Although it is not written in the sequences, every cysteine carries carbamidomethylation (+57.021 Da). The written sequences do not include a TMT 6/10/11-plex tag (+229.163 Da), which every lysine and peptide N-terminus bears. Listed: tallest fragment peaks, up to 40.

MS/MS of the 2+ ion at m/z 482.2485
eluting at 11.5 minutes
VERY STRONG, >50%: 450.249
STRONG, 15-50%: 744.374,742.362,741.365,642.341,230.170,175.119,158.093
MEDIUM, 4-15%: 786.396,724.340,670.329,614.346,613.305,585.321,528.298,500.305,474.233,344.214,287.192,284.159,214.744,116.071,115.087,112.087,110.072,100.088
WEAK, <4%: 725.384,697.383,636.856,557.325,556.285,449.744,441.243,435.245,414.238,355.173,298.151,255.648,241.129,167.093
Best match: GGPSGGM(+15.99)R
Match confidence: 99%
Modified residues: oxidation on M7; Chemical formula: C35[13C]4H67N12[15N]O13S; Theoretical neutral mass: 962.4807 Da; Precursor error: +1.9 ppm; Intensity explained: 60%; Backbone bonds with an ion: 6 of 7; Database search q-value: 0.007; Protein match: Ras GTPase-activating protein-binding protein 1 (G3bp1, P97855); Location: 434-441; Protein's organism: Mus musculus; Precursor neutral mass: 962.482 Da; Order not shown by the fragments: P3-S4
Fragment ions: 112.09 [imm R-NH3], 158.09 [y1-NH3], 175.12 [y1], 230.17 [cleaved tag], 287.19 [b1], 344.21 [b2], 450.25 [p-CH4SO++], 500.31 [a4], 528.30 [b4], 556.29 [y6-CH4SO], 557.33 [a5], 585.32 [b5], 613.31 [y7-CH4SO], 614.35 [a6], 642.34 [b6]

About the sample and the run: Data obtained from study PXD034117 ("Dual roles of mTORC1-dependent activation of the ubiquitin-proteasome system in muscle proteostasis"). Sample source (organism): Mus musculus. Conditions of this sample: material: skeletal muscle. The enzyme used for digestion was trypsin. Instrument = Q Exactive HF.